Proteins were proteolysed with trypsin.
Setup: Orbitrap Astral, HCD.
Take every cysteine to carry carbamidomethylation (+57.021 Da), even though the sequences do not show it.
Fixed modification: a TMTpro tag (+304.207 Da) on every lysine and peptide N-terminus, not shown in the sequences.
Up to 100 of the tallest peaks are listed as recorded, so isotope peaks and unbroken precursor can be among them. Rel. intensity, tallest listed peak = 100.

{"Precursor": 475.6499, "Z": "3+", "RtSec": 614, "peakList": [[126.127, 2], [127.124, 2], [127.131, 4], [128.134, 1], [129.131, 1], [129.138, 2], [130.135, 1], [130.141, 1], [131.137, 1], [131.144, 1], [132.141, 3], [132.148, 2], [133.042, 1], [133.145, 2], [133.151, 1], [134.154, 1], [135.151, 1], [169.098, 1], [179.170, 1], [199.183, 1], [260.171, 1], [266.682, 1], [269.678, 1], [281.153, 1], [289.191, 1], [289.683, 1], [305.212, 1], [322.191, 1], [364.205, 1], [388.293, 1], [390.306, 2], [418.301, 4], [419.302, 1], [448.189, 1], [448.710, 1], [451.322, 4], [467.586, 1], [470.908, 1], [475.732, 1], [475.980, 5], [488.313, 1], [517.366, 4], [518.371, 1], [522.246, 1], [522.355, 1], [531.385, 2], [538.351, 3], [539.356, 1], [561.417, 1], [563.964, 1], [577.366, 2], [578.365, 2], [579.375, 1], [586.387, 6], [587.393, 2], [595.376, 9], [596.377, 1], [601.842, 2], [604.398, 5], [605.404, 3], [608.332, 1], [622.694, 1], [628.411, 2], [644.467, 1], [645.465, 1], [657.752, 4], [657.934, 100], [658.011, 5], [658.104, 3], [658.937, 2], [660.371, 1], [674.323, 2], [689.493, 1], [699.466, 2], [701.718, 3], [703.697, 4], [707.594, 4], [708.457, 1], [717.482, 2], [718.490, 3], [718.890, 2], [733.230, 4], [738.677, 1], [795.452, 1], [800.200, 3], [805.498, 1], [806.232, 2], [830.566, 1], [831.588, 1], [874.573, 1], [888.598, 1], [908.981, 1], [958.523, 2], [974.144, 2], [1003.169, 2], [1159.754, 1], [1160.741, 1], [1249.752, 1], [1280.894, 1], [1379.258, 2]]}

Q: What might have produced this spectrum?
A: LVSLIGSK, secure

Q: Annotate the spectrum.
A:
595.376  y3
586.387  b3-H2O
604.398  b3
451.322  y1
517.366  b2
418.301  b1
127.131  reporter ion
605.404  b3 isotope
132.141  reporter ion
538.351  y2
699.466  b4-H2O
126.127  reporter ion
577.366  y3-H2O
133.145  reporter ion
129.138  reporter ion
390.306  a1
127.124  reporter ion
587.393  b3-H2O isotope
717.482  b4
132.148  reporter ion
133.151  reporter ion
135.151  reporter ion
419.302  b1 isotope
708.457  y4
134.154  reporter ion
130.141  reporter ion
518.371  b2 isotope
131.144  reporter ion
131.137  reporter ion
539.356  y2 isotope
269.678  y2(2+)
129.131  reporter ion
596.377  y3 isotope
130.135  reporter ion
305.212  whole tag
128.134  reporter ion
830.566  b5

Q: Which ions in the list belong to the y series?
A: y1, y2, y3 and y4.